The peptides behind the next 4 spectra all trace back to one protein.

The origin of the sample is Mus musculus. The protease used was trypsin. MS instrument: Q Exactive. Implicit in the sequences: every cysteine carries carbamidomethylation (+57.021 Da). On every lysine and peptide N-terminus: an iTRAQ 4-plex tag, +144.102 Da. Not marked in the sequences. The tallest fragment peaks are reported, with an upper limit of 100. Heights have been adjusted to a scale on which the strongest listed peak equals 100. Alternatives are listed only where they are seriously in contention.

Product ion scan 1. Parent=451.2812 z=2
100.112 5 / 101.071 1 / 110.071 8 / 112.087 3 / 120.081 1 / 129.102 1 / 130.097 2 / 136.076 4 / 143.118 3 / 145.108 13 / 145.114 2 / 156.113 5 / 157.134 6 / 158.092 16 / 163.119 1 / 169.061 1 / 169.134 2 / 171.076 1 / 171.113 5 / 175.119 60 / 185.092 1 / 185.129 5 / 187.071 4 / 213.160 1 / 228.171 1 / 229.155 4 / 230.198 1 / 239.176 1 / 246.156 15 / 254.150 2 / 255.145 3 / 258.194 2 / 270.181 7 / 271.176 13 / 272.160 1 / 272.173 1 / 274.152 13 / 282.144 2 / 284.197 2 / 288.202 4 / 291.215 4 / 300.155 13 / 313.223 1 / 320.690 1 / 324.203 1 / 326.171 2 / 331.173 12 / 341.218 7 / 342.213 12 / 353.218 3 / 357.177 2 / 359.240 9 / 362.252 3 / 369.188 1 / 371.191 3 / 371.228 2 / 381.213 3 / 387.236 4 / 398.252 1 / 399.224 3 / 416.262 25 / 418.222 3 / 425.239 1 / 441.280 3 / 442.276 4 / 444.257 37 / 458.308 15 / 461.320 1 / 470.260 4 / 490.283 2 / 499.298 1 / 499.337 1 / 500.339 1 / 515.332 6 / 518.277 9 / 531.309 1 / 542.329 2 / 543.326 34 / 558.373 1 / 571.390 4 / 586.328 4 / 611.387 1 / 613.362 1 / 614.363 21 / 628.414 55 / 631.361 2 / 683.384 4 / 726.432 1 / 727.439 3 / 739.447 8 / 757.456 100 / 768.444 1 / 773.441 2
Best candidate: EGIVALR [99%]
Explained peaks:
112.087,immonium R-NH3
143.118,internal GI-CO
145.108,intact tag
157.134,internal AL-CO
158.092,y1-NH3
171.113,internal GI
175.119,y1
185.129,internal AL
213.160,internal IV
246.156,a1
270.181,internal GIV
271.176,y2-NH3
274.152,b1
284.197,internal IVA
288.202,y2
331.173,b2
341.218,internal GIVA
342.213,y3-NH3
359.240,y3
416.262,a3
441.280,y4-NH3
442.276,prec-H2O++
444.257,b3
458.308,y4
515.332,a4
543.326,b4
571.390,y5
611.387,y6-NH3
614.363,b5
628.414,y6

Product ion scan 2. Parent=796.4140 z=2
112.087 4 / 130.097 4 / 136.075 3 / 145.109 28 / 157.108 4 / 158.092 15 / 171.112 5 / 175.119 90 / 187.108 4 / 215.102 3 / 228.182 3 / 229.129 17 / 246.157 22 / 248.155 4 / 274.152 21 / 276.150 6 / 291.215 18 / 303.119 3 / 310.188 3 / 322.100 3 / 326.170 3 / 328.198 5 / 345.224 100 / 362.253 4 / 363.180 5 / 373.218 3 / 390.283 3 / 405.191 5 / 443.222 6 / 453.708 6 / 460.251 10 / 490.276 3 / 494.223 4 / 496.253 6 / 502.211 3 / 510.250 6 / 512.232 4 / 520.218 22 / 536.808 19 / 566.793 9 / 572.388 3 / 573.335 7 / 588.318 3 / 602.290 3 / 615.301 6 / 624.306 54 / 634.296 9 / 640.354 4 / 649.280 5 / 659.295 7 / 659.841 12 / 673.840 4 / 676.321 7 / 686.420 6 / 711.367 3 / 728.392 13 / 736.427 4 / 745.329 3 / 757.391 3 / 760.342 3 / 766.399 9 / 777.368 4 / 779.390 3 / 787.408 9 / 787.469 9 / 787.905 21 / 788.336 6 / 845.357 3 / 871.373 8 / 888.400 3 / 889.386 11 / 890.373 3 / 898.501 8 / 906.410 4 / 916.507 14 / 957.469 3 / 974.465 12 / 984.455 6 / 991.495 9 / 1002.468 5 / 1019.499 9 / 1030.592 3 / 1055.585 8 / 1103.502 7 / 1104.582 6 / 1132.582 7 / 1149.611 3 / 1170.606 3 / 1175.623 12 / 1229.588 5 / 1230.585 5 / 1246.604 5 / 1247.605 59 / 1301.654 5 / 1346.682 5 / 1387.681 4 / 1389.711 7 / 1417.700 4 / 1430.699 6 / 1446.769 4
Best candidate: EMDRETLIDVAR [99%]
Explained peaks:
112.087,immonium R-NH3
145.109,intact tag
157.108,y1-H2O
158.092,y1-NH3
171.112,internal VA
175.119,y1
187.108,internal DV-CO
215.102,internal DV
229.129,y2-NH3
246.157,y2
274.152,b1
328.198,y3-NH3
345.224,y3
405.191,b2
443.222,y4-NH3
453.708,b6++
460.251,y4
502.211,b3-H2O
510.250,b7++
520.218,b3
536.808,y9++
566.793,b8++
573.335,y5
615.301,b9-H2O++
624.306,b9++
659.295,b4-NH3
659.841,y11++
673.840,b10++
676.321,b4
686.420,y6
787.408,prec-H2O++
787.469,y7
787.905,prec-NH3++
788.336,b5-NH3
888.400,b6-H2O
889.386,b6-NH3
898.501,y8-H2O
906.410,b6
916.507,y8
991.495,a7
1002.468,b7-NH3
1019.499,b7
1055.585,y9-NH3
1104.582,a8
1132.582,b8
1170.606,y10-NH3
1229.588,b9-H2O
1230.585,b9-NH3
1247.605,b9
1301.654,y11-NH3
1346.682,b10
1389.711,a11
1417.700,b11

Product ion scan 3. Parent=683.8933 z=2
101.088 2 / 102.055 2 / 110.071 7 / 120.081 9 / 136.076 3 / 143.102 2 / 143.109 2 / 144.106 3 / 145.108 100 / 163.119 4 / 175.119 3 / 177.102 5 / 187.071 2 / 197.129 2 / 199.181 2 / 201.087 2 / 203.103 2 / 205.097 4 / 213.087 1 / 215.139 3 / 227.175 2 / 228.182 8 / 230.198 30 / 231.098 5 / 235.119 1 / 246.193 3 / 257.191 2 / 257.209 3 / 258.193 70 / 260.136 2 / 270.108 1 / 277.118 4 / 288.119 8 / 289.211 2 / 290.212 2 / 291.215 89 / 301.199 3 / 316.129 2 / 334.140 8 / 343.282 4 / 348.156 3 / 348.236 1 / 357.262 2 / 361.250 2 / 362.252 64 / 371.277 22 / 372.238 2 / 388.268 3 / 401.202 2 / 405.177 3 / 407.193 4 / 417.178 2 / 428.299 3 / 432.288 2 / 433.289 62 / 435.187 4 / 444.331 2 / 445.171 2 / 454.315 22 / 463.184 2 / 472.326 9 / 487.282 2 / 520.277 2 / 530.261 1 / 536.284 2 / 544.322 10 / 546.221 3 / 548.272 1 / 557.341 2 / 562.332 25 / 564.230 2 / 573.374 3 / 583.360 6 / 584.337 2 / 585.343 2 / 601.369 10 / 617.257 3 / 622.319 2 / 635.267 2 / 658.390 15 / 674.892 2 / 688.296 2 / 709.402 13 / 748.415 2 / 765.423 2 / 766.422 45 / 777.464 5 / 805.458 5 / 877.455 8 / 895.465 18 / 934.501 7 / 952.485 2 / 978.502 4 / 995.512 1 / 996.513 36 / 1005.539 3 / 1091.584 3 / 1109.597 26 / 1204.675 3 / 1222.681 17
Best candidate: IITEGFEAAK [99%]
Explained peaks:
102.055,immonium E
120.081,immonium F
145.108,intact tag
177.102,internal GF-CO
187.071,internal EG
197.129,internal IT-H2O
201.087,internal EA
203.103,internal TE-CO
205.097,internal GF
213.087,internal TE-H2O
215.139,internal IT
230.198,a1
231.098,internal TE
258.193,b1
270.108,internal TEG-H2O
277.118,internal FE
288.119,internal TEG
291.215,y1
316.129,internal EGF-H2O
334.140,internal EGF
343.282,a2
348.156,internal FEA
362.252,y2
371.277,b2
401.202,internal ITEG
405.177,internal GFEA
433.289,y3
435.187,internal TEGF
444.331,a3
454.315,b3-H2O
463.184,internal EGFE
472.326,b3
544.322,y4-H2O
562.332,y4
573.374,a4
583.360,b4-H2O
601.369,b4
658.390,b5
674.892,prec-H2O++
709.402,y5
748.415,y6-H2O
766.422,y6
777.464,a6
805.458,b6
877.455,y7-H2O
895.465,y7
934.501,b7
978.502,y8-H2O
996.513,y8
1005.539,b8
1091.584,y9-H2O
1109.597,y9

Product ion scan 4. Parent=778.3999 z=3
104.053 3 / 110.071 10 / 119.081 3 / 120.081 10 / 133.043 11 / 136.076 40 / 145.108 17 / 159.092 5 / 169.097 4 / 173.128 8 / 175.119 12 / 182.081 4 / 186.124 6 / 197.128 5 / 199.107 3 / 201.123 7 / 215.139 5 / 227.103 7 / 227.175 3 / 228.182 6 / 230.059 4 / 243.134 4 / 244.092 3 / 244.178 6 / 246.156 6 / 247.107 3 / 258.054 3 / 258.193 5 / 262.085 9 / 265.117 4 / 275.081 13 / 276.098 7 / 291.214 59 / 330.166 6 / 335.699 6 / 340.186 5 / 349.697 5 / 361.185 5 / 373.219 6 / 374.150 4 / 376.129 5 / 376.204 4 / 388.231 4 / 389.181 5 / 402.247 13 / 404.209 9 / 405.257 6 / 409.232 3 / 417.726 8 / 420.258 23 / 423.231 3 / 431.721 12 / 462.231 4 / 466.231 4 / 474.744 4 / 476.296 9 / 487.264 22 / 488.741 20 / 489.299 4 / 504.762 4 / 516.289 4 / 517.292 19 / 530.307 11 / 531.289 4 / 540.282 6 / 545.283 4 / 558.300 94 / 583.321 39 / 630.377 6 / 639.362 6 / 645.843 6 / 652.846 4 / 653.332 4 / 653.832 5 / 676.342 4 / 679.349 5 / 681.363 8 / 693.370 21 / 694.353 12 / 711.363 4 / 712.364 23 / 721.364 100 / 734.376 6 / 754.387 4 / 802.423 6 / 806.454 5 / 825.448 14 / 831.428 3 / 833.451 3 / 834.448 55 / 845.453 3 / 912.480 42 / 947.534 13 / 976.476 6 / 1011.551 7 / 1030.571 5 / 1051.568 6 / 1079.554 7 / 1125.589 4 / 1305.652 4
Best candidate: VENAYILTCNVSLEYEK [99%]
Explained peaks:
133.043,immonium C(cam)
136.076,immonium Y
145.108,intact tag
173.128,internal SL-CO
197.128,internal LT-H2O
201.123,internal SL
215.139,internal LT
227.175,internal IL
243.134,internal LE
244.092,internal EN
244.178,b1
262.085,internal TC
275.081,internal CN
291.214,y1
330.166,internal SLE
373.219,b2
374.150,internal CNV
376.129,internal TCN
402.247,y2-H2O
420.258,y2
487.264,b3
530.307,a4
558.300,b4
583.321,y3
693.370,a5
694.353,y4-H2O
712.364,y4
721.364,b5
806.454,a6
825.448,y5
834.448,b6
912.480,y6
947.534,b7
1011.551,y7
1030.571,b8-H2O
1125.589,y8

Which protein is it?
T-complex protein 1 subunit zeta (Cct6a, P80317).

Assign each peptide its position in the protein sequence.
IITEGFEAAK (118-127), EMDRETLIDVAR (142-153), VENAYILTCNVSLEYEK (225-241), EGIVALR (308-314).

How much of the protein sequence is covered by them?
46 of 531 residues, which is 9%.